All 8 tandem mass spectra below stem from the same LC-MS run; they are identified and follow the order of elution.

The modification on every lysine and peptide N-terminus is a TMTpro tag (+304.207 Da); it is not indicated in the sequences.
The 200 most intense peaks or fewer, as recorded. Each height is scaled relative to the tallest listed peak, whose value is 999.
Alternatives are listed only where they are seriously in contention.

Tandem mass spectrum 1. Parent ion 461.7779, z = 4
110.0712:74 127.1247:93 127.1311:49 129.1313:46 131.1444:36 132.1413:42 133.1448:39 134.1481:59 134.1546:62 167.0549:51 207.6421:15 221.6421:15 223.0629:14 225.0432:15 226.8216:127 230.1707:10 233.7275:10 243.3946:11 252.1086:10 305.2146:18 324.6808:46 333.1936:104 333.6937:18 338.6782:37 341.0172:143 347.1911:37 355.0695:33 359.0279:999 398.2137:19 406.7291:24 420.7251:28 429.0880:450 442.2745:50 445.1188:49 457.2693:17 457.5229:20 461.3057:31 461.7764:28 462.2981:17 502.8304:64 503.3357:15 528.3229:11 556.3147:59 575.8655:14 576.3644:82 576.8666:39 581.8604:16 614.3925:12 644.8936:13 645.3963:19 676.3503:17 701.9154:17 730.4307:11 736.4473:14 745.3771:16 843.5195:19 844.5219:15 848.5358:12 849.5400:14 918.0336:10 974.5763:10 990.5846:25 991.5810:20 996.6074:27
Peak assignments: 502.8304 y6++, 576.3644 y7++, 644.8936 y8++, 701.9154 y9++, 442.2745 b1+, 221.6421 b1++, 556.3147 b2+, 347.1911 b3++, 420.7251 b4++, 676.3503 b3-NH3+, 338.6782 b3-NH3++, 528.3229 a2+, 457.5229 precursor-NH3++++, 461.7764 precursor++++, 110.0712 imm. H, 305.2146 cleaved tag, 127.1247 reporter ion, 127.1311 reporter ion, 129.1313 reporter ion, 131.1444 reporter ion, 132.1413 reporter ion, 133.1448 reporter ion, 134.1481 reporter ion, 134.1546 reporter ion, 503.3357 y6++ isotope, 576.8666 y7++ isotope, 645.3963 y8++ isotope
Possible identities:
1. HNHFLLNGKR (90%)
Calculated monoisotopic mass: 1843.0826 Da
Precursor error: -0.1 ppm
Intensity explained: 30%
Cleavages seen: 4 of 9
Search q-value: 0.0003
Precursor neutral mass: 1843.082 Da

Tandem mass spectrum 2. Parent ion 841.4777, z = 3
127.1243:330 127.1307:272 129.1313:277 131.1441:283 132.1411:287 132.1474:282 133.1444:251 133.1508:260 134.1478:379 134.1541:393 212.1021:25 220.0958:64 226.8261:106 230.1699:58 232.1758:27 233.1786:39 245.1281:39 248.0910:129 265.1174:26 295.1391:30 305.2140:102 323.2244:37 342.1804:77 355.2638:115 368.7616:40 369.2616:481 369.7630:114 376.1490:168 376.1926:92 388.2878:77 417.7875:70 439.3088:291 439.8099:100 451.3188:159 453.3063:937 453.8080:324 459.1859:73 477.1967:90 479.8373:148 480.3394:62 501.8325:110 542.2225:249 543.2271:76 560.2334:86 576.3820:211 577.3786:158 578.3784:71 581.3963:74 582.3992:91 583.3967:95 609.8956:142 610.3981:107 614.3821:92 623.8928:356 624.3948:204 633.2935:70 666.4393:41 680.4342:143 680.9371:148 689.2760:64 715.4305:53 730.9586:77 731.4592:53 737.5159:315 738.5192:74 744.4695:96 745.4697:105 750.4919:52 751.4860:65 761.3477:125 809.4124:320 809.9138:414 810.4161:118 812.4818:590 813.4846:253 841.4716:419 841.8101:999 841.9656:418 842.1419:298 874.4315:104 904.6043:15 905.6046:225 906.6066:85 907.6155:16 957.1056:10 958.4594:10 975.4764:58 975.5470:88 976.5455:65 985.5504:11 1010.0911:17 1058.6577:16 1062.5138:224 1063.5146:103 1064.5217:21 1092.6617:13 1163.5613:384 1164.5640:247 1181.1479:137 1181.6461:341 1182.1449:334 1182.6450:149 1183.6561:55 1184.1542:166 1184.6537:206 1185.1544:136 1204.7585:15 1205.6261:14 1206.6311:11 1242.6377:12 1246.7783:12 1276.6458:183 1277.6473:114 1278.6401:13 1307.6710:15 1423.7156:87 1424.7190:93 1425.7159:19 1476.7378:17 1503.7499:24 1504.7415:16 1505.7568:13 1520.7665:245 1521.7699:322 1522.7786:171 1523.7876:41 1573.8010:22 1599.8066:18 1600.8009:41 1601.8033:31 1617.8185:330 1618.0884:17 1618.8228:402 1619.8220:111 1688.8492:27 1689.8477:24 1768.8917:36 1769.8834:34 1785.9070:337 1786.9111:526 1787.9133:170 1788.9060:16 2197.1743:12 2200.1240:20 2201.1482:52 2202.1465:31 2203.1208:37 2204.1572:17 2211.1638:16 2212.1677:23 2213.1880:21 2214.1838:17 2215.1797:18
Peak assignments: 376.1926 y3+, 633.2935 y5+, 761.3477 y6+, 874.4315 y7+, 975.4764 y8+, 1062.5138 y9+, 1163.5613 y10+, 1276.6458 y11+, 1423.7156 y12+, 1520.7665 y13+, 1617.8185 y14+, 809.4124 y14++, 1688.8492 y15+, 1785.9070 y16+, 737.5159 b1+, 369.2616 b1++, 417.7875 b2++, 905.6046 b3+, 453.3063 b3++, 501.8325 b4++, 1246.7783 b6+, 623.8928 b6++, 680.4342 b7++, 730.9586 b8++, 958.4594 y8-NH3+, 1503.7499 y13-NH3+, 1599.8066 y14-H2O+, 1600.8009 y14-NH3+, 1768.8917 y16-NH3+, 841.4716 precursor+++, 245.1281 int. PF, 342.1804 int. PPF, 459.1859 int. QESN, 305.2140 cleaved tag, 127.1243 reporter ion, 127.1307 reporter ion, 129.1313 reporter ion, 131.1441 reporter ion, 132.1411 reporter ion, 132.1474 reporter ion, 133.1444 reporter ion, 133.1508 reporter ion, 134.1478 reporter ion, 134.1541 reporter ion, 369.7630 b1++ isotope, 453.8080 b3++ isotope, 624.3948 b6++ isotope, 680.9371 b7++ isotope, 731.4592 b8++ isotope, 738.5192 b1+ isotope, 809.9138 y14++ isotope, 810.4161 y14++ 2nd isotope, 841.8101 precursor+++ isotope, 842.1419 precursor+++ 2nd isotope, 906.6066 b3+ isotope, 907.6155 b3+ 2nd isotope, 1063.5146 y9+ isotope, 1064.5217 y9+ 2nd isotope, 1164.5640 y10+ isotope, 1277.6473 y11+ isotope, 1278.6401 y11+ 2nd isotope, 1424.7190 y12+ isotope, 1425.7159 y12+ 2nd isotope, 1504.7415 y13-NH3+ isotope, 1505.7568 y13-NH3+ 2nd isotope, 1521.7699 y13+ isotope, 1522.7786 y13+ 2nd isotope, 1523.7876 y13+ 3rd isotope, 1601.8033 y14-NH3+ isotope, 1618.8228 y14+ isotope, 1619.8220 y14+ 2nd isotope, 1689.8477 y15+ isotope, 1769.8834 y16-NH3+ isotope, 1786.9111 y16+ isotope, 1787.9133 y16+ 2nd isotope, 1788.9060 y16+ 3rd isotope
Possible identities:
1. KPAPPFITSTLQQESNR (99%)
Calculated monoisotopic mass: 2521.4150 Da
Precursor error: -1.5 ppm
Intensity explained: 67%
Cleavages seen: 13 of 16
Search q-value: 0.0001
Precursor neutral mass: 2521.411 Da

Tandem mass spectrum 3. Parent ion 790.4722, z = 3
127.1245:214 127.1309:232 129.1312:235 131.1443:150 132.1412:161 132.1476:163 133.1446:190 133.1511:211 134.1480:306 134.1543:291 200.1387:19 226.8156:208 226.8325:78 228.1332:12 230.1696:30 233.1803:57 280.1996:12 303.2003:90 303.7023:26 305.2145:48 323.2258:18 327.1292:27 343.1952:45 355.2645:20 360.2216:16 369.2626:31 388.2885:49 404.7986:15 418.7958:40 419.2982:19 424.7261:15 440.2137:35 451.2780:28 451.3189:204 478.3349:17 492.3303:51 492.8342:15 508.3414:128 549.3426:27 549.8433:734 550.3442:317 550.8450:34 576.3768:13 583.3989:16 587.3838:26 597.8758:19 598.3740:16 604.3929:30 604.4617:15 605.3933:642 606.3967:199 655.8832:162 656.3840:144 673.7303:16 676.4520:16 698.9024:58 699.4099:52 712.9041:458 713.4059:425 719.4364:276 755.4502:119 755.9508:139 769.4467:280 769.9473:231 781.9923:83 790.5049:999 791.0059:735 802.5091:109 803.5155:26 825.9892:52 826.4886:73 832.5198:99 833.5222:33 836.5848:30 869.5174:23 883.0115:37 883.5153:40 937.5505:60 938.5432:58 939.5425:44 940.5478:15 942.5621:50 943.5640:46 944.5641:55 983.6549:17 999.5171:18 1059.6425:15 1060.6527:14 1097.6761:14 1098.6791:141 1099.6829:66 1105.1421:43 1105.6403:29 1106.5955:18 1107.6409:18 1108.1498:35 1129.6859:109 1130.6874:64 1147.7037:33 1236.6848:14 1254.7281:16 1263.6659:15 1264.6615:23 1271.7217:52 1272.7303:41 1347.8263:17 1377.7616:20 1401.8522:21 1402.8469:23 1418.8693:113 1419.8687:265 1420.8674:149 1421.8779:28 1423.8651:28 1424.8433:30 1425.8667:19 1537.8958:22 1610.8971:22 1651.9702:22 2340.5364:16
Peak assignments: 451.3189 y1+, 508.3414 y2+, 605.3933 y3+, 303.2003 y3++, 719.4364 y4+, 360.2216 y4++, 832.5198 y5+, 1059.6425 y7+, 1271.7217 y9+, 369.2626 b1++, 836.5848 b2+, 418.7958 b2++, 983.6549 b3+, 492.3303 b3++, 1098.6791 b4+, 549.8433 b4++, 655.8832 b6++, 712.9041 b7++, 1537.8958 b8+, 769.4467 b8++, 825.9892 b9++, 883.0115 b10++, 587.3838 y3-H2O+, 200.1387 int. NI-CO, 228.1332 int. NI, 327.1292 int. PDN, 440.2137 int. PDNI, 305.2145 cleaved tag, 127.1245 reporter ion, 127.1309 reporter ion, 129.1312 reporter ion, 131.1443 reporter ion, 132.1412 reporter ion, 132.1476 reporter ion, 133.1446 reporter ion, 133.1511 reporter ion, 134.1480 reporter ion, 134.1543 reporter ion, 303.7023 y3++ isotope, 419.2982 b2++ isotope, 492.8342 b3++ isotope, 550.3442 b4++ isotope, 550.8450 b4++ 2nd isotope, 606.3967 y3+ isotope, 656.3840 b6++ isotope, 713.4059 b7++ isotope, 769.9473 b8++ isotope, 826.4886 b9++ isotope, 833.5222 y5+ isotope, 883.5153 b10++ isotope, 1060.6527 y7+ isotope, 1099.6829 b4+ isotope, 1272.7303 y9+ isotope
Possible identities:
1. KVFDPDNIINPGK (99%)
Calculated monoisotopic mass: 2368.3936 Da
Precursor error: +0.5 ppm
Intensity explained: 62%
Cleavages seen: 11 of 12
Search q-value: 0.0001
Precursor neutral mass: 2368.395 Da

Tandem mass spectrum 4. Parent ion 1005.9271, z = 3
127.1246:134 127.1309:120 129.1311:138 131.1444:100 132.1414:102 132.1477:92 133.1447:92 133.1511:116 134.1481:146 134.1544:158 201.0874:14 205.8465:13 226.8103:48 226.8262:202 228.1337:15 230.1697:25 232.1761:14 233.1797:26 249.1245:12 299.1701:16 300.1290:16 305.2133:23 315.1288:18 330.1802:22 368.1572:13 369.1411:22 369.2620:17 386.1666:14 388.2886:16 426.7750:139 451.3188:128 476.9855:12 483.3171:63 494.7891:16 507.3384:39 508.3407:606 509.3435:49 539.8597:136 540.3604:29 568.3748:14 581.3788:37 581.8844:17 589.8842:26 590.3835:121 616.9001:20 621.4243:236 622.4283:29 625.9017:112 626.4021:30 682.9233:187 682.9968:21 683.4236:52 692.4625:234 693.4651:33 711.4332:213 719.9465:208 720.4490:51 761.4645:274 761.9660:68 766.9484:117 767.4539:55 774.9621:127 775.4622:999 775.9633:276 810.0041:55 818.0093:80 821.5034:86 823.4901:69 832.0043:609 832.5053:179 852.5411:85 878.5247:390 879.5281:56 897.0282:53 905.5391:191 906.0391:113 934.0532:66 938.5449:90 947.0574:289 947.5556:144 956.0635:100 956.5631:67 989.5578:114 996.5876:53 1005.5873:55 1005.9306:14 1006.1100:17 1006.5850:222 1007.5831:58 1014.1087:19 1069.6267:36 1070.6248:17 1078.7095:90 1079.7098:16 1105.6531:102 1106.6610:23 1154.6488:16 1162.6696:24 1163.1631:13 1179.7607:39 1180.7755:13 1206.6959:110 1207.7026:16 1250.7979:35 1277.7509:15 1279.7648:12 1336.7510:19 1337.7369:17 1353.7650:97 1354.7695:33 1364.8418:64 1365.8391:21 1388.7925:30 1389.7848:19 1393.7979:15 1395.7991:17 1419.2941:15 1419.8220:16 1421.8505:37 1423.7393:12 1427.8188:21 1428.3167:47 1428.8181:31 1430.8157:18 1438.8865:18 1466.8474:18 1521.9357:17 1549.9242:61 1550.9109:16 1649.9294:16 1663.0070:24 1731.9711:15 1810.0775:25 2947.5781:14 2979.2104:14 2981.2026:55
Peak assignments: 451.3188 y1+, 508.3407 y2+, 621.4243 y3+, 692.4625 y4+, 821.5034 y5+, 878.5247 y6+, 1105.6531 y8+, 1206.6959 y9+, 1353.7650 y10+, 1466.8474 y11+, 369.2620 b1++, 852.5411 b2+, 426.7750 b2++, 483.3171 b3++, 1078.7095 b4+, 539.8597 b4++, 1179.7607 b5+, 590.3835 b5++, 1250.7979 b6+, 625.9017 b6++, 1364.8418 b7+, 682.9233 b7++, 1421.8505 b8+, 711.4332 b8++, 1549.9242 b9+, 775.4622 b9++, 1663.0070 b10+, 832.0043 b10++, 1810.0775 b11+, 905.5391 b11++, 956.0635 b12++, 1069.6267 b14++, 1162.6696 b16++, 989.5578 y7-NH3+, 494.7891 y7-H2O++, 1336.7510 y10-NH3+, 581.3788 b5-H2O++, 616.9001 b6-H2O++, 766.9484 b9-NH3++, 823.4901 b10-NH3++, 897.0282 b11-NH3++, 947.0574 b12-H2O++, 996.5876 b13-H2O++, 1005.9306 precursor+++, 201.0874 int. EA, 228.1337 int. VQ, 249.1245 int. FT, 299.1701 int. GQI, 300.1290 int. NGQ, 315.1288 int. QGE, 386.1666 int. QGEA, 305.2133 cleaved tag, 127.1246 reporter ion, 127.1309 reporter ion, 129.1311 reporter ion, 131.1444 reporter ion, 132.1414 reporter ion, 132.1477 reporter ion, 133.1447 reporter ion, 133.1511 reporter ion, 134.1481 reporter ion, 134.1544 reporter ion, 509.3435 y2+ isotope, 540.3604 b4++ isotope, 581.8844 b5-H2O++ isotope, 622.4283 y3+ isotope, 626.4021 b6++ isotope, 683.4236 b7++ isotope, 693.4651 y4+ isotope, 767.4539 b9-NH3++ isotope, 775.9633 b9++ isotope, 832.5053 b10++ isotope, 879.5281 y6+ isotope, 906.0391 b11++ isotope, 947.5556 b12-H2O++ isotope, 956.5631 b12++ isotope, 1079.7098 b4+ isotope, 1106.6610 y8+ isotope, 1163.1631 b16++ isotope, 1207.7026 y9+ isotope, 1354.7695 y10+ isotope, 1365.8391 b7+ isotope
Possible identities:
1. KDLLTANGQIFTVQGEAIGK (99%)
Calculated monoisotopic mass: 3014.7586 Da
Precursor error: +0.3 ppm
Intensity explained: 79%
Cleavages seen: 18 of 19
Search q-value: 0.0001
Precursor neutral mass: 3014.759 Da

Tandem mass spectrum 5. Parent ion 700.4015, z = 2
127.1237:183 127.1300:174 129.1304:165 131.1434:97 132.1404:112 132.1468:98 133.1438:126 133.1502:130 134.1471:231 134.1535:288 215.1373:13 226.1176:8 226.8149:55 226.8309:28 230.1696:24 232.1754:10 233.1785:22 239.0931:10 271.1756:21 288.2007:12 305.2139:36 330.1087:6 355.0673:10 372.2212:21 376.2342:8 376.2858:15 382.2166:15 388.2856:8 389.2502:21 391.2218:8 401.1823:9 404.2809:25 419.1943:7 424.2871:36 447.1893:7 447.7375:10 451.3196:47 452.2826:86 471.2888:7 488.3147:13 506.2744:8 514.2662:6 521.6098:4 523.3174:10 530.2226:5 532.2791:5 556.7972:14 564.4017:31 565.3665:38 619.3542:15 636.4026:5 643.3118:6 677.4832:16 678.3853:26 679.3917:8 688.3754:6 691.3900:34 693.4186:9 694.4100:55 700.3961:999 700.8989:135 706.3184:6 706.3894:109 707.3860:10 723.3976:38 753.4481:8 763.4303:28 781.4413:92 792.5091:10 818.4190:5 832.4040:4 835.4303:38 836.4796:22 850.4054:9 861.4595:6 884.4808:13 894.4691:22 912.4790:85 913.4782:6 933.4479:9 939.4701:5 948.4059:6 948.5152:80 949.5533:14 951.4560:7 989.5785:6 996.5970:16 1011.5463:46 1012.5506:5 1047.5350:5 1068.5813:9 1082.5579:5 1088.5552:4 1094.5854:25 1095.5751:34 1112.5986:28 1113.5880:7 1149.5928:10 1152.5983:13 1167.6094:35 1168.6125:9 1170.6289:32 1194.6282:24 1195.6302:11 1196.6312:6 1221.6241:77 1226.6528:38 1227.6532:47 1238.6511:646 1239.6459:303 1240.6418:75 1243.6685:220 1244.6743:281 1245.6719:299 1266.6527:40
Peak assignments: 288.2007 y2+, 389.2502 y3+, 488.3147 y4+, 619.3542 y5+, 706.3894 y6+, 835.4303 y7+, 948.5152 y8+, 452.2826 b1+, 565.3665 b2+, 694.4100 b3+, 781.4413 b4+, 912.4790 b5+, 1011.5463 b6+, 1112.5986 b7+, 271.1756 y2-NH3+, 372.2212 y3-NH3+, 471.2888 y4-NH3+, 688.3754 y6-H2O+, 818.4190 y7-NH3+, 763.4303 b4-H2O+, 894.4691 b5-H2O+, 1094.5854 b7-H2O+, 424.2871 a1+, 753.4481 a4+, 884.4808 a5+, 691.3900 precursor-H2O++, 700.3961 precursor++, 419.1943 int. SMVT, 447.1893 int. ESMV, 305.2139 cleaved tag, 127.1237 reporter ion, 127.1300 reporter ion, 129.1304 reporter ion, 131.1434 reporter ion, 132.1404 reporter ion, 132.1468 reporter ion, 133.1438 reporter ion, 133.1502 reporter ion, 134.1471 reporter ion, 134.1535 reporter ion, 700.8989 precursor++ isotope, 913.4782 b5+ isotope, 1012.5506 b6+ isotope
Possible identities:
1. FIESMVTIR (99%)
Calculated monoisotopic mass: 1398.7866 Da
Precursor error: +1.3 ppm
Intensity explained: 56%
Cleavages seen: 7 of 8
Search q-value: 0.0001
Precursor neutral mass: 1398.788 Da
Likely co-fragmented peptide: VGFDILK/2 at m/z 700.44, with 451.3196 y1+, 564.4017 y2+, 677.4832 y3+, 723.3976 b4+, 792.5091 y4+, 836.4796 b5+, 996.5970 y6+

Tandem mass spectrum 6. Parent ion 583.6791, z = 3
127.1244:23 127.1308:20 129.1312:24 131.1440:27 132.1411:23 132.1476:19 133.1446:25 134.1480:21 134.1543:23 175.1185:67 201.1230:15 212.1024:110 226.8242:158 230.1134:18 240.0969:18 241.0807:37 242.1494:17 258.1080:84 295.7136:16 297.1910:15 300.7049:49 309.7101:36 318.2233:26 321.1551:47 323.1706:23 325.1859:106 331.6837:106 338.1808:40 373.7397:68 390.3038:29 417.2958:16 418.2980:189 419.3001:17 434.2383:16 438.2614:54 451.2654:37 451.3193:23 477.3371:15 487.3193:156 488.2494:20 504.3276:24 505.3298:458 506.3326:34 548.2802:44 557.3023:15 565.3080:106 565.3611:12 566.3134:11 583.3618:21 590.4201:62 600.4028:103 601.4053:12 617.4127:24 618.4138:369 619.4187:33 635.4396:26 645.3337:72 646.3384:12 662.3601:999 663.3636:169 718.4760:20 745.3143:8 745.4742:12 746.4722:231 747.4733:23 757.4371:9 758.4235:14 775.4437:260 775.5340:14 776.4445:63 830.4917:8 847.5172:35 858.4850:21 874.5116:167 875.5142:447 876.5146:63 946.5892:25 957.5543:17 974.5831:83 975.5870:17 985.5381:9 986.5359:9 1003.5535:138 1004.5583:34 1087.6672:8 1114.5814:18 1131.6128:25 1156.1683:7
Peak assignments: 175.1185 y1+, 338.1808 y2+, 451.2654 y3+, 565.3080 y4+, 662.3601 y5+, 331.6837 y5++, 775.4437 y6+, 874.5116 y7+, 1003.5535 y8+, 1131.6128 y9+, 418.2980 b1+, 505.3298 b2+, 618.4138 b3+, 746.4722 b4+, 875.5142 b5+, 974.5831 b6+, 1087.6672 b7+, 321.1551 y2-NH3+, 434.2383 y3-NH3+, 548.2802 y4-NH3+, 645.3337 y5-NH3+, 323.1706 y5-NH3++, 758.4235 y6-NH3+, 985.5381 y8-H2O+, 986.5359 y8-NH3+, 1114.5814 y9-NH3+, 557.3023 y9-H2O++, 487.3193 b2-H2O+, 600.4028 b3-H2O+, 858.4850 b5-NH3+, 957.5543 b6-NH3+, 390.3038 a1+, 477.3371 a2+, 590.4201 a3+, 718.4760 a4+, 847.5172 a5+, 946.5892 a6+, 201.1230 int. SI, 212.1024 int. PN, 230.1134 int. QE-CO, 240.0969 int. QE-H2O, 242.1494 int. IQ, 258.1080 int. QE, 325.1859 int. IPN, 488.2494 int. PNIY, 127.1244 reporter ion, 127.1308 reporter ion, 129.1312 reporter ion, 131.1440 reporter ion, 132.1411 reporter ion, 132.1476 reporter ion, 133.1446 reporter ion, 134.1480 reporter ion, 134.1543 reporter ion, 419.3001 b1+ isotope, 506.3326 b2+ isotope, 566.3134 y4+ isotope, 601.4053 b3-H2O+ isotope, 619.4187 b3+ isotope, 646.3384 y5-NH3+ isotope, 663.3636 y5+ isotope, 747.4733 b4+ isotope, 776.4445 y6+ isotope, 876.5146 b5+ isotope, 975.5870 b6+ isotope, 1004.5583 y8+ isotope
Possible identities:
1. ISIQEVIPNIYR (99%)
Calculated monoisotopic mass: 1748.0157 Da
Precursor error: -0.1 ppm
Intensity explained: 89%
Cleavages seen: 11 of 11
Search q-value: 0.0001
Precursor neutral mass: 1748.015 Da

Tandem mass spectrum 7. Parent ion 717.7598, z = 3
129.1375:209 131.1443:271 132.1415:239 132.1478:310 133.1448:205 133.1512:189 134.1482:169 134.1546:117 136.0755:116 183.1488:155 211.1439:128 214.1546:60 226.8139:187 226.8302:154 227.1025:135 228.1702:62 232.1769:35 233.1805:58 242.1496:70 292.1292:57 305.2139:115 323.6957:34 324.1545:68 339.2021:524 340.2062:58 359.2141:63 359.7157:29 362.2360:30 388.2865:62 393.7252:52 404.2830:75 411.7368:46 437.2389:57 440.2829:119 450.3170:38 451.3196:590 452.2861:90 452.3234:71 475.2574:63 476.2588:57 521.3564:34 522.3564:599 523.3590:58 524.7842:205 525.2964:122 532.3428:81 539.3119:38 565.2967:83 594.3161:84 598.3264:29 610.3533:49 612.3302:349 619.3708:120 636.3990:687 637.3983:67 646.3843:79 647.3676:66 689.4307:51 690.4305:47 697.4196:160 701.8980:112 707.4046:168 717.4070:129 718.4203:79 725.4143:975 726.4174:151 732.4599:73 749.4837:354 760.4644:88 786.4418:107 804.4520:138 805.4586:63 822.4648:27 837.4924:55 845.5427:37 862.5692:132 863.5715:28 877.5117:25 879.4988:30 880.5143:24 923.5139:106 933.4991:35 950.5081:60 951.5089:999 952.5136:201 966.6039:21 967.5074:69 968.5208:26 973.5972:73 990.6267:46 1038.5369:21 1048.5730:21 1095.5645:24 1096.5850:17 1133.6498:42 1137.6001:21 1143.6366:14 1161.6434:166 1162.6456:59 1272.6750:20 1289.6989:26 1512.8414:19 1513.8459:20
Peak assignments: 451.3196 y1+, 522.3564 y2+, 636.3990 y3+, 749.4837 y4+, 862.5692 y5+, 990.6267 y6+, 362.2360 b1+, 525.2964 b2+, 612.3302 b3+, 725.4143 b4+, 822.4648 b5+, 951.5089 b6+, 1161.6434 b8+, 1289.6989 b9+, 619.3708 y3-NH3+, 732.4599 y4-NH3+, 845.5427 y5-NH3+, 973.5972 y6-NH3+, 594.3161 b3-H2O+, 707.4046 b4-H2O+, 804.4520 b5-H2O+, 933.4991 b6-H2O+, 1143.6366 b8-H2O+, 1272.6750 b9-NH3+, 697.4196 a4+, 923.5139 a6+, 1133.6498 a8+, 183.1488 int. LP-CO, 211.1439 int. LP, 214.1546 int. IQ-CO, 227.1025 int. PE, 242.1496 int. IQ, 324.1545 int. PEP, 339.2021 int. PIQ, 437.2389 int. LPEP, 452.2861 int. PIQL, 565.2967 int. PEPIQ, 136.0755 imm. Y, 305.2139 cleaved tag, 129.1375 reporter ion, 131.1443 reporter ion, 132.1415 reporter ion, 132.1478 reporter ion, 133.1448 reporter ion, 133.1512 reporter ion, 134.1482 reporter ion, 134.1546 reporter ion, 340.2062 int. PIQ isotope, 452.3234 y1+ isotope, 523.3590 y2+ isotope, 637.3983 y3+ isotope, 726.4174 b4+ isotope, 805.4586 b5-H2O+ isotope, 863.5715 y5+ isotope, 952.5136 b6+ isotope, 1162.6456 b8+ isotope
Possible identities:
1. GYSLPEPIQLLNAK (99%)
Calculated monoisotopic mass: 2150.2596 Da
Precursor error: -1.0 ppm
Intensity explained: 78%
Cleavages seen: 12 of 13
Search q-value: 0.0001
Precursor neutral mass: 2150.258 Da

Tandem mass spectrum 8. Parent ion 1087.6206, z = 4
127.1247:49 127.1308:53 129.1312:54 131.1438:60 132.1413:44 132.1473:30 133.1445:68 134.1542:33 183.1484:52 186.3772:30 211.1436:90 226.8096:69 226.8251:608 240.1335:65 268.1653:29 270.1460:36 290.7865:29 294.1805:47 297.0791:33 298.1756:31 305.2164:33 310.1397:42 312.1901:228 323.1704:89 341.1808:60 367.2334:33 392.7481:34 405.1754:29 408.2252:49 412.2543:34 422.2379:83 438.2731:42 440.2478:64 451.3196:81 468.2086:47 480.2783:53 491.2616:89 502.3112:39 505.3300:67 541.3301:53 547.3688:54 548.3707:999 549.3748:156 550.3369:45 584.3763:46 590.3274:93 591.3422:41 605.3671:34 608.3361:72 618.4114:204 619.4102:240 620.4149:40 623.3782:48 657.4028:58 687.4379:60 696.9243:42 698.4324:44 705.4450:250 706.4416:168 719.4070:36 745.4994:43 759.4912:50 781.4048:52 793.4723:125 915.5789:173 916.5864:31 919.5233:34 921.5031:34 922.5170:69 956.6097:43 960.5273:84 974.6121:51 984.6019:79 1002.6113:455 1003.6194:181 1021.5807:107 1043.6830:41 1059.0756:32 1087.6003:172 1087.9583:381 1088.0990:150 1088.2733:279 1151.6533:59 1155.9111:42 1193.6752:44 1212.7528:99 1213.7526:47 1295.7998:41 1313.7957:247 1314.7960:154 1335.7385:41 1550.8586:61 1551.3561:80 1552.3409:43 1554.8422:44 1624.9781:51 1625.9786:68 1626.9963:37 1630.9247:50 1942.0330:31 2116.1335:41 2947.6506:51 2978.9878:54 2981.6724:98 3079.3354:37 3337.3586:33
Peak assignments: 451.3196 y1+, 548.3707 y2+, 619.4102 y3+, 793.4723 y5+, 922.5170 y6+, 1021.5807 y7+, 1193.6752 y9+, 1335.7385 y11+, 1630.9247 y14+, 2116.1335 y19+, 505.3300 b2+, 618.4114 b3+, 705.4450 b4+, 915.5789 b6+, 1002.6113 b7+, 1212.7528 b9+, 1313.7957 b10+, 1624.9781 b13+, 687.4379 b4-H2O+, 984.6019 b7-H2O+, 974.6121 a7+, 183.1484 int. PL-CO, 211.1436 int. PL, 240.1335 int. APA, 268.1653 int. APV, 270.1460 int. TPA, 294.1805 int. PLT-H2O, 298.1756 int. ISP, 312.1901 int. PLT, 341.1808 int. PAAT, 367.2334 int. APVV, 408.2252 int. PAPAA, 438.2731 int. PVVAA, 440.2478 int. PAATV, 480.2783 int. PLTPA, 623.3782 int. PLTPLT, 127.1247 reporter ion, 127.1308 reporter ion, 129.1312 reporter ion, 131.1438 reporter ion, 132.1413 reporter ion, 132.1473 reporter ion, 133.1445 reporter ion, 134.1542 reporter ion, 549.3748 y2+ isotope, 620.4149 y3+ isotope, 916.5864 b6+ isotope, 1003.6194 b7+ isotope, 1213.7526 b9+ isotope, 1314.7960 b10+ isotope, 1625.9786 b13+ isotope
Possible identities:
1. TVISPLSPLTPLTPAPAATVPTESAPVVAATAVESSAPK (90%)
Calculated monoisotopic mass: 4346.4486 Da
Precursor error: +1.1 ppm
Intensity explained: 57%
Cleavages seen: 18 of 38
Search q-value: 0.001
Precursor neutral mass: 4346.453 Da

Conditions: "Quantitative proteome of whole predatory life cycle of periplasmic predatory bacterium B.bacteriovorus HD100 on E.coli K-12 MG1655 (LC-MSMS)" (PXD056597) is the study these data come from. The sample was sourced from Bdellovibrio bacteriovorus HD100. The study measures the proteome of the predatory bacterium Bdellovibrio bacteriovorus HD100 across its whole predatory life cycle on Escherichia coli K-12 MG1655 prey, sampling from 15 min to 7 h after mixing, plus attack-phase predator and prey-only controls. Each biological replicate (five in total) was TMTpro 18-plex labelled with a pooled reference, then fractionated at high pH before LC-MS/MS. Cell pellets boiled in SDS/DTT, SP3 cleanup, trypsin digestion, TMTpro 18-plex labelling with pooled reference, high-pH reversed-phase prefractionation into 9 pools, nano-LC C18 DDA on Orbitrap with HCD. Sample conditions: strain: HD100 and K-12 MG1655; material: cell pellet; genotype: wild type; medium: Ca/HEPES buffer. The protease here was trypsin. The spectra were recorded on Orbitrap Fusion Lumos.